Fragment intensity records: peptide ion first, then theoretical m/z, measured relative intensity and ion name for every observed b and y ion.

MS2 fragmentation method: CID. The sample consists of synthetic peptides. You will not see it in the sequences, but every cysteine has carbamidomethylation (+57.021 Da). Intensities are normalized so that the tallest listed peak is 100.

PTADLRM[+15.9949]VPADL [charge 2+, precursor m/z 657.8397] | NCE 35
199.108 : 1 "b2",
247.129 : 3 "y2",
270.145 : 1 "b3",
327.682 : 2 "b6++",
385.172 : 14 "b4",
401.200 : 2 "b7++",
409.215 : 1 "y7++",
415.219 : 54 "y4",
450.734 : 5 "b8++",
498.256 : 4 "b5",
499.260 : 10 "b9++",
514.287 : 4 "y5",
523.271 : 3 "y9++",
534.779 : 21 "b10++",
558.790 : 3 "y10++",
592.292 : 71 "b11++",
609.313 : 4 "y11++",
801.392 : 6 "b7",
817.424 : 6 "y7",
900.461 : 100 "b8",
930.508 : 14 "y8",
1045.535 : 4 "y9",
1068.551 : 3 "b10",
1116.572 : 9 "y10",
1217.620 : 2 "y11"

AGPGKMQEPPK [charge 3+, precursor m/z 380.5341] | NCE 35
129.066 : 5 "b2",
341.218 : 2 "y3",
457.742 : 7 "y8++",
506.268 : 100 "y9++",
534.779 : 9 "y10++"

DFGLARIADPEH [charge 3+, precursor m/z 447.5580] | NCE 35
156.077 : 1 "y1",
263.103 : 9 "b2",
320.124 : 3 "b3",
382.172 : 4 "y3",
387.219 : 1 "b7++",
419.214 : 4 "y7++",
422.737 : 3 "b8++",
433.208 : 4 "b4",
454.733 : 19 "y8++",
497.199 : 3 "y4",
511.275 : 7 "y9++",
539.786 : 100 "y10++",
568.236 : 2 "y5"